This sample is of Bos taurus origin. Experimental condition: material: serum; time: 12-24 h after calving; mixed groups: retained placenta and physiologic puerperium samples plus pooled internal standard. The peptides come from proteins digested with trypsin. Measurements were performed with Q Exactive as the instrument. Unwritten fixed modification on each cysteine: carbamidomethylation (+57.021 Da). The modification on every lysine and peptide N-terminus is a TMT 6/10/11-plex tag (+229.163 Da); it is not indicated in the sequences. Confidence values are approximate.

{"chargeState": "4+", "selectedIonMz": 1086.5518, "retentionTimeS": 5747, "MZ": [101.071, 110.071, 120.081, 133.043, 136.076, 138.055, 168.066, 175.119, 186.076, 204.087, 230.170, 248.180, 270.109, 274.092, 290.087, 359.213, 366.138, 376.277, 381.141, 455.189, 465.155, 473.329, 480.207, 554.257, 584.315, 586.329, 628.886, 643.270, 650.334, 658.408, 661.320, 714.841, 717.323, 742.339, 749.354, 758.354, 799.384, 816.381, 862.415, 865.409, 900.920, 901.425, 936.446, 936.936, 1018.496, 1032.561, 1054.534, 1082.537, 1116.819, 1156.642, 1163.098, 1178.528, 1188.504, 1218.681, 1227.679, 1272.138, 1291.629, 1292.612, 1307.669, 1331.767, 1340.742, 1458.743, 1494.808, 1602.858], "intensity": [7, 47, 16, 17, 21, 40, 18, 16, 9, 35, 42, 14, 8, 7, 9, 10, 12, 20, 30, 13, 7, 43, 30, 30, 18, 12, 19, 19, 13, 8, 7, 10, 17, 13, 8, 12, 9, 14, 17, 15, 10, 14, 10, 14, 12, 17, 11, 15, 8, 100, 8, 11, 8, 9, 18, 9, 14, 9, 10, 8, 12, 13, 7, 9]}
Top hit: EFGSPDGVCLHSVDAAFTCPGSSQLYIMAGQKLWR
How sure: strong
Not ruled out: none found
PTMs: only the fixed ones; Chemical formula: C187[13C]8H298N48[15N]2O56S3; Theoretical neutral mass: 4342.1379 Da; Precursor mass error: +9.2 ppm; Intensity explained: 37%; Bond coverage: 17 of 34; Source protein: Hemopexin (HPX, Q3SZV7); Protein positions: 341-375; Neutral mass: 4342.178 Da; Order taken from the database: F2-S4, P5-D6, G7-V8, V13-D14, T18-C19, P20-L25, M28-W34
Explained peaks:
ion	m/z
immonium H	110.071
cleaved tag	230.170
immonium Y	136.076
y16(2+)	1032.561
immonium C(cam)	133.043
b6	862.415
immonium F	120.081
y1	175.119
b14(2+)	865.409
b10	1291.629
b7-H2O	901.425
b4	650.334
b12(2+)	758.354
b8	1018.496
b9	1178.528
b16(2+)	936.446
b15(2+)	900.920
b11(2+)	714.841
y21(2+)	1307.669
b1	359.213
y20(2+)	1272.138
y8	1218.681
y18(2+)	1163.098
y9	1331.767
int. PDG	270.109
b12-H2O(2+)	749.354
y10	1494.808
immonium Q	101.071